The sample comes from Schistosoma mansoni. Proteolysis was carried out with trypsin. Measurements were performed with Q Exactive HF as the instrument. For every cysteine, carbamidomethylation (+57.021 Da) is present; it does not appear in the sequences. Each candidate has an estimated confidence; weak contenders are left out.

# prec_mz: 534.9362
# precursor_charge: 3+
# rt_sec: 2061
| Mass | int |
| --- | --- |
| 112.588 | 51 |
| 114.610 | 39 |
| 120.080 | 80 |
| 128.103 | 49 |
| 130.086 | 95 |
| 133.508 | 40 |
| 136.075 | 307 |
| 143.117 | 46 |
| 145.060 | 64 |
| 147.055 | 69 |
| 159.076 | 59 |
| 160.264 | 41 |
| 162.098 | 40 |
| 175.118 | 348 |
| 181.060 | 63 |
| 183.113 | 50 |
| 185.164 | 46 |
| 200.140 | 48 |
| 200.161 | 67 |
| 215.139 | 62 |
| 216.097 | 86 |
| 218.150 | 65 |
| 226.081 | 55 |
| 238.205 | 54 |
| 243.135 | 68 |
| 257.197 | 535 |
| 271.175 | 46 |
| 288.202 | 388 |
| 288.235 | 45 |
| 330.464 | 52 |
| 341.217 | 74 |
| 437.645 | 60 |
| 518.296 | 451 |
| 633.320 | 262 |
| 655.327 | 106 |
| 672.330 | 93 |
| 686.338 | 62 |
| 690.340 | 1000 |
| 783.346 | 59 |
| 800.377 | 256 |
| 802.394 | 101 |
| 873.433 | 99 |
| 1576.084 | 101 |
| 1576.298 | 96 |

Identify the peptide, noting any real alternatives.
IKDAEENLGDTEIR (confidence 0.99)

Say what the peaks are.
690.340  y6
518.296  y4
288.202  y2
175.118  y1
633.320  y5
800.377  b7
672.330  y6-H2O
243.135  internal-EI
215.139  internal-EI-CO
686.338  b6
783.346  b7-NH3
271.175  y2-NH3